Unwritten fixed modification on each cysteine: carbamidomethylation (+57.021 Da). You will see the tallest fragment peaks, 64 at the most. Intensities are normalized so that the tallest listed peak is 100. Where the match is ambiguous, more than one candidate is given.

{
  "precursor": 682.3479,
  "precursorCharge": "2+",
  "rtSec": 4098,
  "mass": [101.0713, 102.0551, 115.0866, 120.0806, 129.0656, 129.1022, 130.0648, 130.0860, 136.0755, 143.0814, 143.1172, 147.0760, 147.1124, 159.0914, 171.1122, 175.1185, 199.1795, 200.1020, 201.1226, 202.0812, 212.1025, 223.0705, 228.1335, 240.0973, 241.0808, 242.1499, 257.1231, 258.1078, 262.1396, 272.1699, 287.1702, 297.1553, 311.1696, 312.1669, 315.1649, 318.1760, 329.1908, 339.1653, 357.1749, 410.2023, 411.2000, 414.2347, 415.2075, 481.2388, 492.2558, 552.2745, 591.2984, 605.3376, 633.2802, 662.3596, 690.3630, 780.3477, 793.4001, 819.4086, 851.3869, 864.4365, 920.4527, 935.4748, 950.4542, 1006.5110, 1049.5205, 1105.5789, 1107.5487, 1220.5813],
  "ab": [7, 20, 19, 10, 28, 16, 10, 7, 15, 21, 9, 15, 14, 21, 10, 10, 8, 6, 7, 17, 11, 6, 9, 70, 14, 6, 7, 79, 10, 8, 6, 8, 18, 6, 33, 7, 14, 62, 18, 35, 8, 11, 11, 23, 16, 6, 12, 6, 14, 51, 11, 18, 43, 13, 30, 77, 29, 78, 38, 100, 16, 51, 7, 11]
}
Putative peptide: NSLVVAFGEEGGGK (almost certain)
Mods: none | Mass error: +2.4 ppm | Share of listed intensity explained: 19% | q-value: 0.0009 | Precursor neutral mass: 1362.681 Da | Residues the ladder does not order: N1-S2, G8-E10
Annotated peaks: 950.4542 y10 | 315.1649 b3 | 851.3869 y9 | 102.0551 imm(E) | 780.3477 y8 | 202.0812 b2 | 1049.5205 y11 | 129.1022 y1-H2O | 147.1124 y1 | 633.2802 y7 | 414.2347 b4 | 120.0806 imm(F) | 297.1553 b3-H2O | 318.1760 y4 | 130.0860 y1-NH3 | 287.1702 a3
Likely interfering peptide: EQVAAAMGIYGPR, 2+, precursor 681.85. Ions: 175.1185 y1 | 258.1078 b2 | 272.1699 y2 | 329.1908 y3 | 357.1749 b3 | 492.2558 y4 | 605.3376 y5 | 662.3596 y6 | 793.4001 y7 | 864.4365 y8 | 935.4748 y9 | 1006.5110 y10 | 1105.5789 y11

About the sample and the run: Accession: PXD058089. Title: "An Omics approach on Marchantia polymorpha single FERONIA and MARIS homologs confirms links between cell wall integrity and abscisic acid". The sample under study is from Marchantia polymorpha. Sample conditions: run type: fraction series; material: thallus with rhizoids; pooled conditions: Tak-1, Tak-2, Mpfer-1, Mpmri-1; extract: strong cation exchange fractionation; fraction: SCX fraction 5. Digestion was done with trypsin. The mass spectrometer used was Q Exactive Plus, with HCD as the fragmentation method.